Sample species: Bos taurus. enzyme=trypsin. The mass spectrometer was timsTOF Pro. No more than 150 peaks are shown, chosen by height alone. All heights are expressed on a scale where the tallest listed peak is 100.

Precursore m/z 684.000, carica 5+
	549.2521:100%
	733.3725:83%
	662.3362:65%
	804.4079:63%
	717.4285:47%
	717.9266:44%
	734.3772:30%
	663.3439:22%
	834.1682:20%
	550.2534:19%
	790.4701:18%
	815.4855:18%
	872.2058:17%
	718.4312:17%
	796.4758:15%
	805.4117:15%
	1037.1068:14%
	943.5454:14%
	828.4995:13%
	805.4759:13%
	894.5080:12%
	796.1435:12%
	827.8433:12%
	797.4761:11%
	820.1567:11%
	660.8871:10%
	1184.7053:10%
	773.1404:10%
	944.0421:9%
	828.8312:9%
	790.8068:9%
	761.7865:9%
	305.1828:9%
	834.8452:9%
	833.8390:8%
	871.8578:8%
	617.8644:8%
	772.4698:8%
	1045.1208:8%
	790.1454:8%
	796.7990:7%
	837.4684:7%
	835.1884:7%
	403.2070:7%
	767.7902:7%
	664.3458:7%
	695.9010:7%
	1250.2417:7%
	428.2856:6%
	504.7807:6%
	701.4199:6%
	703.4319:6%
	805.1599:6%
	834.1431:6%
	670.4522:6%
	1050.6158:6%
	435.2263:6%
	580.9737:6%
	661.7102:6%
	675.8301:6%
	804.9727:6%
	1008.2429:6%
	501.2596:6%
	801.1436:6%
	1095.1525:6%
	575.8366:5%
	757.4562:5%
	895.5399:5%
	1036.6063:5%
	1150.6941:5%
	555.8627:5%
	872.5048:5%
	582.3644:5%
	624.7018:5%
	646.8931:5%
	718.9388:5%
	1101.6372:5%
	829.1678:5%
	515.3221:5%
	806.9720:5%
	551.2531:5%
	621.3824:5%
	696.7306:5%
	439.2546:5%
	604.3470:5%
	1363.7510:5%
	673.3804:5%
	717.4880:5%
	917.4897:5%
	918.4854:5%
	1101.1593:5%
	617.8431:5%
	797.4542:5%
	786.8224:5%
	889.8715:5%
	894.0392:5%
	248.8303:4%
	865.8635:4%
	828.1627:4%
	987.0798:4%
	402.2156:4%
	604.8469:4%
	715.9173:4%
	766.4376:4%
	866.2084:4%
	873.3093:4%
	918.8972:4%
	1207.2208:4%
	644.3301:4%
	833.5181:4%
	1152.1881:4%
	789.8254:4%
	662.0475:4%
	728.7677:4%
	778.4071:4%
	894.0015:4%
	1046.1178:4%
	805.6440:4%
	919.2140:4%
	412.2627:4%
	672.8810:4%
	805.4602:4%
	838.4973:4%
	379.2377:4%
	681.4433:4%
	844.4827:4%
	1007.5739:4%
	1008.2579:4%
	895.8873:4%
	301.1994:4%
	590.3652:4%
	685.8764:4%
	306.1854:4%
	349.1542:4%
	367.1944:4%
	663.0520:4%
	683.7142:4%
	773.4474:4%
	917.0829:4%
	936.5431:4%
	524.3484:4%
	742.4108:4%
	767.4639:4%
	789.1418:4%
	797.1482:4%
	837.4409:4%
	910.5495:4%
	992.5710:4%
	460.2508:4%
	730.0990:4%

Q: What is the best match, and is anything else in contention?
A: AKPVLEDLRQGLLPVLESLKVSILAAIDEASK - 99%

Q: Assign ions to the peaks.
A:
305.1828: y3
306.1854: y3 isotope
367.1944: y7²⁺
379.2377: b4-NH3
428.2856: int. SLKV
439.2546: int. PVLE
549.2521: y5
550.2534: y5 isotope
551.2531: y5 2nd isotope
575.8366: b10²⁺
604.3470: b11²⁺
604.8469: b11²⁺ isotope
624.7018: b17³⁺
644.3301: y6-H2O
660.8871: b12²⁺
661.7102: y19³⁺
662.0475: y19³⁺ isotope
662.3362: y6
663.3439: y6 isotope
664.3458: y6 2nd isotope
672.8810: y13²⁺
673.3804: y13²⁺ isotope
717.4285: b13²⁺
717.9266: b13²⁺ isotope
718.4312: b13²⁺ 2nd isotope
718.9388: b13²⁺ 3rd isotope
733.3725: y7
734.3772: y7 isotope
796.1435: b22³⁺
796.4758: b22³⁺ isotope
804.4079: y8
805.4117: y8 isotope
806.9720: b15-NH3²⁺
815.4855: b15²⁺
833.8390: b23³⁺
834.1682: b23³⁺ isotope
837.4684: y16²⁺
894.0015: y17²⁺
917.4897: y9
918.4854: y9 isotope
918.8972: b26³⁺
936.5431: b17²⁺
943.5454: y18²⁺
944.0421: y18²⁺ isotope
1007.5739: y28³⁺
1036.6063: b19²⁺
1184.7053: b22-H2O²⁺
1250.2417: b23²⁺

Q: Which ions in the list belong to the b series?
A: b10, b11, b12, b13, b15, b17, b19, b22, b23 and b26.

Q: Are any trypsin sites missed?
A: The number of missed sites is 2: after R9 and K20.

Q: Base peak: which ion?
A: m/z 549.2521 = y5; the last 5 residues (DEASK), charge 1+.